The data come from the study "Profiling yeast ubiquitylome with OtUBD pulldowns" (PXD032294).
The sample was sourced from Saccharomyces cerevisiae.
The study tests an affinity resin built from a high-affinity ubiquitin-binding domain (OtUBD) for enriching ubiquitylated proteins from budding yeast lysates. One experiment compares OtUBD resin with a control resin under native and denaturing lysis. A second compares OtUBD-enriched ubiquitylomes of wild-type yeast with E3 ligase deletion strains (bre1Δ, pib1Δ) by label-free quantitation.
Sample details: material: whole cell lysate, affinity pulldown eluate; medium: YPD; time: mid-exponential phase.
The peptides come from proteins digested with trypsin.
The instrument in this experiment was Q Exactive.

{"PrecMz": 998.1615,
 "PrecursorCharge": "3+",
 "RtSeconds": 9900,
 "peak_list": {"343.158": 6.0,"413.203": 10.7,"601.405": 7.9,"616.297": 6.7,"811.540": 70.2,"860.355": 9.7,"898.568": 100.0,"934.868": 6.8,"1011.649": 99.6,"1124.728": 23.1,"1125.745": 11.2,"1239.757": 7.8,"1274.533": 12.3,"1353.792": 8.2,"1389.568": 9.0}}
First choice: KKDEDEDEDGIDYSNDILSPLSLLLR
Est. probability: 90%
Modified residues: none
Elemental formula: C128H206N32O50
Monoisotopic mass: 2991.4561 Da
Error: +2.2 ppm
Cleavages seen: 11 of 25
Order taken from the database: K1-D5, E6-D7, E8-I11, Y13-S14, P20-L21, S22-R26
Matched peaks: {"int(NDI)": 343.158, "y5": 601.405, "b5": 616.297, "y7": 811.540, "b7": 860.355, "y8": 898.568, "b16(2+)": 934.868, "y9": 1011.649, "y10": 1124.728, "y11": 1239.757, "b11": 1274.533, "y12": 1353.792, "b12": 1389.568}